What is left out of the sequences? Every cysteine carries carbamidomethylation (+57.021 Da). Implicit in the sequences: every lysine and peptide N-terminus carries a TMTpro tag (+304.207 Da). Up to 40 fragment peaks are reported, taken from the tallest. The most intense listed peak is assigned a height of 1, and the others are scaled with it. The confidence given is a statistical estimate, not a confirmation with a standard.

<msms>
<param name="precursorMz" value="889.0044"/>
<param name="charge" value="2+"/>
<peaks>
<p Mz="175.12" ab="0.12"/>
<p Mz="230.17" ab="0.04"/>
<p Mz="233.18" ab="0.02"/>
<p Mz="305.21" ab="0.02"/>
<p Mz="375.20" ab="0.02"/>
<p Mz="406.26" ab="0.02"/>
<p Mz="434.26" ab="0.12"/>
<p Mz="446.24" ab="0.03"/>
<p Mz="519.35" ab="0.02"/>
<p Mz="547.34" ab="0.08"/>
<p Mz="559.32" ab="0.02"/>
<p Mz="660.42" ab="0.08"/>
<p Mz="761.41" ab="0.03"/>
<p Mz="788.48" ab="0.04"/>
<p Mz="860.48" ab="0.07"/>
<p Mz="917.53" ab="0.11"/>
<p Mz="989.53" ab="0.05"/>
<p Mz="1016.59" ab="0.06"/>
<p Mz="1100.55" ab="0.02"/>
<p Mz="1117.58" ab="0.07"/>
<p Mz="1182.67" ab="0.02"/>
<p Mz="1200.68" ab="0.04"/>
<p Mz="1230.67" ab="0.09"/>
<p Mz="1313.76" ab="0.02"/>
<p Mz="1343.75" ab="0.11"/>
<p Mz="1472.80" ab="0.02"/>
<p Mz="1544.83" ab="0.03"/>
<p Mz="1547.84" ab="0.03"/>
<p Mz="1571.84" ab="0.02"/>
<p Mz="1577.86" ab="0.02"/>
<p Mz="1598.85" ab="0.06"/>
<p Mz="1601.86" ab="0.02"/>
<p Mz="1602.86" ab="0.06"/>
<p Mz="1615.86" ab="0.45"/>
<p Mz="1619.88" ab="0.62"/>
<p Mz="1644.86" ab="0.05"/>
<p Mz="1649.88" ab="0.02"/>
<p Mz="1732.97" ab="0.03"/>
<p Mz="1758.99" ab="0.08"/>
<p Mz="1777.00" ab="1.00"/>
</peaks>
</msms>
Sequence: ELLQEVTTLAAER 0.99
Error: -0.6 ppm
Cleavages seen: 10 of 12
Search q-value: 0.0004
Protein: CAP-Gly domain-containing linker protein 1 isoform X1 (CLIP1, A0A9F5INY3)
Residues: 1289-1301
Organism: Python bivittatus
Neutral mass: 1775.994 Da
Order taken from the database: A11-E12
Peak identities: y1 (175.12); y3 (375.20); y4 (446.24); y5 (559.32); y7 (761.41); y8 (860.48); y9 (989.53); y10 (1117.58); y11 (1230.67); y12 (1343.75); b1 (434.26); b2 (547.34); b3 (660.42); b4 (788.48); b5 (917.53); b6 (1016.59); y10-NH3 (1100.55); b8-H2O (1200.68); b9-H2O (1313.76); a1 (406.26); a2 (519.35); prec (1777.00); cleaved tag (305.21)

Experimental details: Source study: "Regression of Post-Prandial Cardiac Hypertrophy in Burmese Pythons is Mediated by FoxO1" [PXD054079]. The sample derives from Python bivittatus. Conditions of this sample: material: heart ventricle tissue; mixed: pooled feeding timepoints (TMT multiplex). The digestion used trypsin. The mass spectrometer used for acquisition was Q Exactive HF-X. Charge deconvolution was applied to those fragments whose charge was readable.